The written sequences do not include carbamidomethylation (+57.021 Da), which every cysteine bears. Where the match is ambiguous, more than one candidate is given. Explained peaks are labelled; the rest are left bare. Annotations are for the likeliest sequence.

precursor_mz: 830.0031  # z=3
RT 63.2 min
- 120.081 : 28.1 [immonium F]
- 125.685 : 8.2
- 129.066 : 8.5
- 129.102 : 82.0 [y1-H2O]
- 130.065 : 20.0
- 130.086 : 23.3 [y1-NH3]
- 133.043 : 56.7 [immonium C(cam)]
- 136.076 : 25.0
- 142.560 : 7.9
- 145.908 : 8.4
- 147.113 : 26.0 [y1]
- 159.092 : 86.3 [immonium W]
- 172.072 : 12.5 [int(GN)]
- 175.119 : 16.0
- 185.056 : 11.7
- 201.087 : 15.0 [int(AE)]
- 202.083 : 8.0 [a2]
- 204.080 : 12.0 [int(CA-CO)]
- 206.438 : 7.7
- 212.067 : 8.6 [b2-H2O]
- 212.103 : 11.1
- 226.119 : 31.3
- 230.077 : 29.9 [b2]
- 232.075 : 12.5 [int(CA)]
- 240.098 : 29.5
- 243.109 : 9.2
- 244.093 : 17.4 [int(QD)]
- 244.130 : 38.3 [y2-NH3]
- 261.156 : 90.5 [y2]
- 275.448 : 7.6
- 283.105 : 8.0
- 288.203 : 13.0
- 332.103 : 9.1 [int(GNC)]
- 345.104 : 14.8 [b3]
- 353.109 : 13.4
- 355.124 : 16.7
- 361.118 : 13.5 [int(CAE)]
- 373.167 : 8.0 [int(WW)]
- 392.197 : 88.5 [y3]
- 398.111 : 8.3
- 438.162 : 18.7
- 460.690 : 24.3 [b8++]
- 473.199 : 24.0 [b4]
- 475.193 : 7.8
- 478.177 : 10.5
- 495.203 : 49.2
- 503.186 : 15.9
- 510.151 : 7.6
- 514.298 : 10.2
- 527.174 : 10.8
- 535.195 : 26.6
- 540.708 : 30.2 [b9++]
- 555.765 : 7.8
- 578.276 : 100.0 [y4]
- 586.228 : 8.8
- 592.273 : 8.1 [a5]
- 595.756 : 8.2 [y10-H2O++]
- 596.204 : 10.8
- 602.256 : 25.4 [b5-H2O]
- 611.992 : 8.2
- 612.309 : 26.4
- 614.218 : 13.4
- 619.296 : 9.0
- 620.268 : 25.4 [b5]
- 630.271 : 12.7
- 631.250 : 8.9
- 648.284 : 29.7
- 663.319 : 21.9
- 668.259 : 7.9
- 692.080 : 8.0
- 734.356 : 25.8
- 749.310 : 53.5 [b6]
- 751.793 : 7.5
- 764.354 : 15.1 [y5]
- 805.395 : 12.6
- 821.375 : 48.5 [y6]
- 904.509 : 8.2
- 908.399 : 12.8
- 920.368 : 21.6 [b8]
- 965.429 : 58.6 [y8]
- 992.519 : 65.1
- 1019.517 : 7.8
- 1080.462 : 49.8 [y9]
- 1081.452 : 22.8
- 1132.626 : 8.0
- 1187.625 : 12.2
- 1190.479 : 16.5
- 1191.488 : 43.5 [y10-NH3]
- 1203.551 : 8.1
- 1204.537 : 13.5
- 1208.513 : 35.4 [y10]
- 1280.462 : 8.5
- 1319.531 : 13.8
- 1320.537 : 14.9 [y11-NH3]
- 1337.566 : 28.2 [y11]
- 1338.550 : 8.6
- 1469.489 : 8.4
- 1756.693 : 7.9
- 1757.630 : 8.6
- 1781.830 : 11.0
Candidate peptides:
  DNDKFEGNCAEQDGSGWWMNK	0.99
Modified residues: only the fixed ones; Chemical formula: C104H146N30O38S2; Theoretical neutral mass: 2486.9856 Da; Matched intensity: 60%; Backbone bonds with an ion: 17 of 20; Organism: Homo sapiens; Neutral mass: 2486.987 Da; Order not fixed by the main ion series: D1-N2, G7-N8, G14-S15

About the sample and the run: Organism of origin: Homo sapiens. The sample: clinical group: histologically normal; time: adult; material: gallbladder; extract: basic reversed-phase peptide fractionation; method: basic reversed-phase fractionation, LTQ Orbitrap Elite; fraction: 05. These are HCD spectra.